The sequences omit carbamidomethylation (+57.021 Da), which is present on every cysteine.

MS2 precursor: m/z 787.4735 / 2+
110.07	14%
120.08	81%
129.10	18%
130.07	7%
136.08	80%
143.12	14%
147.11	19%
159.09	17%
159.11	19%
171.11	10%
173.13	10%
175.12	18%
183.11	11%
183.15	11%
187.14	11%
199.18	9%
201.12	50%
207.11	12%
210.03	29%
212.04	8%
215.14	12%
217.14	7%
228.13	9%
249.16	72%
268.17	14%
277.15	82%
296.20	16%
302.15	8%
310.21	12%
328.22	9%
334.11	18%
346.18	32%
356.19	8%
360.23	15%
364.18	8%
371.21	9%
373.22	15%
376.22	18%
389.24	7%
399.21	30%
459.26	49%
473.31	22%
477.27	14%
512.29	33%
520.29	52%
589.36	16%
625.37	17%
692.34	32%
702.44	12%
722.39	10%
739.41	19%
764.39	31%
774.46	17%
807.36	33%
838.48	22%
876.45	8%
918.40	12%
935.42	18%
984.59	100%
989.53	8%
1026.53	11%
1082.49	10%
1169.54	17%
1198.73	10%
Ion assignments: 984.59 y9, 277.15 b2, 136.08 Y immonium, 249.16 a2, 459.26 b4-H2O, 512.29 internal-PLGMI, 346.18 internal-YVT-H2O, 399.21 internal-PLGM, 473.31 y4, 147.11 y1, 376.22 b3, 129.10 y1-H2O, 774.46 y7, 625.37 internal-PLGMIL, 360.23 y3, 477.27 b4, 268.17 internal-PLG, 1198.73 y11, 364.18 internal-YVT, 302.15 internal-LGM
Candidate: LYVTIPLGMILNVK
Match confidence: confident
PTMs: none
Elemental formula: C75H128N16O18S
Mass error: +0.7 ppm
Matched intensity: 46%
Backbone bonds with an ion: 8 of 13
Precursor neutral mass: 1572.932 Da
Residues the ladder does not order: L1-Y2, P6-L7, G8-I10, N12-V13

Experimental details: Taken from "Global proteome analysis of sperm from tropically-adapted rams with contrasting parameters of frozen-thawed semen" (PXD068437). Sample source (organism): Ovis aries. Peptides were generated by digestion with trypsin. Measured on Q Exactive Plus.